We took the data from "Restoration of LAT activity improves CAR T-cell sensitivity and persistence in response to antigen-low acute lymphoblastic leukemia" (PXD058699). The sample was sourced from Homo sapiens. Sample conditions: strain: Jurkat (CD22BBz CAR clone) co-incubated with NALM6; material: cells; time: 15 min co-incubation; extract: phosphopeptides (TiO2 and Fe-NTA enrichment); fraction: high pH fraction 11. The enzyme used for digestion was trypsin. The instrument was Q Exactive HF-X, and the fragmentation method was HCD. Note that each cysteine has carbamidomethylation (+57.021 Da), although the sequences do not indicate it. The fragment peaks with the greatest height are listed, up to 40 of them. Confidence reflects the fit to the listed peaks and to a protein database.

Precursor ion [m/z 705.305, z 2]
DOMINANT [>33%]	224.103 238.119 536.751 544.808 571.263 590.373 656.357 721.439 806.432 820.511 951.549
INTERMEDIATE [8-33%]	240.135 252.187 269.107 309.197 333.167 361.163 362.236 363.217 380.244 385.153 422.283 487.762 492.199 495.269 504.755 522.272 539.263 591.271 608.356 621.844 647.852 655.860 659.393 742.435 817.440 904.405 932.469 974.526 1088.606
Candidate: GLS(ph)PAM(ox)S(ph)PALQR(+6)
Confidence: very high
Close rivals: n/a
PTMs: phosphorylation on S3, oxidation on M6, phosphorylation on S7 and a heavy SILAC label on R12
Elemental formula: C46[13C]6H92N16O23P2S
Share of listed intensity explained: 30%
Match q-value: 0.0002
Protein match: Splicing factor ESS-2 homolog (ESS2, Q96DF8)
Position in protein: 389-400
Organism: Homo sapiens
What each peak is: 240.135 b3-H3PO4, 309.197 y2, 422.283 y3, 487.762 y9-H3PO4++, 504.755 y9-CH4SO++, 536.751 y9++, 571.263 y10-H3PO4++, 590.373 y5, 659.393 y6-H3PO4, 806.432 y7-H3PO4, 904.405 y7, 974.526 y9-H3PO4